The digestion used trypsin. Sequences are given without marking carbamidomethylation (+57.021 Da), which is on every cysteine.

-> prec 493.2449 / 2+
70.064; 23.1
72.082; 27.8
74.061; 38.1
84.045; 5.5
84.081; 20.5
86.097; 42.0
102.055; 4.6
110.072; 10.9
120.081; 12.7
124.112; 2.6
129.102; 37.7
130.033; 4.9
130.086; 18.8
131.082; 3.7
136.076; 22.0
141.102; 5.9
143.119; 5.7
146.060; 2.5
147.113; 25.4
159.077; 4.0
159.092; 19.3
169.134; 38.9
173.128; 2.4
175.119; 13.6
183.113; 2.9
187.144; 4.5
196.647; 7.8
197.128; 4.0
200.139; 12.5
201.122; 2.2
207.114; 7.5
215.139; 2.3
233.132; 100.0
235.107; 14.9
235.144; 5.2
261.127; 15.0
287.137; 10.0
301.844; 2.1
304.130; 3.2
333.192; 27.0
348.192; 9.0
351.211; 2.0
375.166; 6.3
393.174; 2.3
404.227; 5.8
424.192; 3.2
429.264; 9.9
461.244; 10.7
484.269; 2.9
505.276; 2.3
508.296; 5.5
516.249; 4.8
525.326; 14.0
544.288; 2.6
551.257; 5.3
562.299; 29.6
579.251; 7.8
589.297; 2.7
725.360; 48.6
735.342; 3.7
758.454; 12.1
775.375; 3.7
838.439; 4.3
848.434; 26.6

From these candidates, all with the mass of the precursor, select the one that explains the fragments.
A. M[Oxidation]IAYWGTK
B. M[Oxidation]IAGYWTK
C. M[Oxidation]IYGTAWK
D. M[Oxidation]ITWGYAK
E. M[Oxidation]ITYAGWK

Candidate C.

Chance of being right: 0.99
Matched peaks:
T immonium	74.061
K-NH3 immonium	84.081
L/I immonium	86.097
y1-H2O	129.102
y1-NH3	130.086
internal GT-CO	131.082
Y immonium	136.076
y1	147.113
internal GT	159.077
W immonium	159.092
b2-CH4SO	197.128
a2	233.132
b2	261.127
y2	333.192
internal YGTA	393.174
y3	404.227
b3	424.192
p-CH4SO++	461.244
y4	505.276
y5-H2O	544.288
y5	562.299
b6-CH4SO	589.297
y6	725.360
b7-CH4SO	775.375
y7	838.439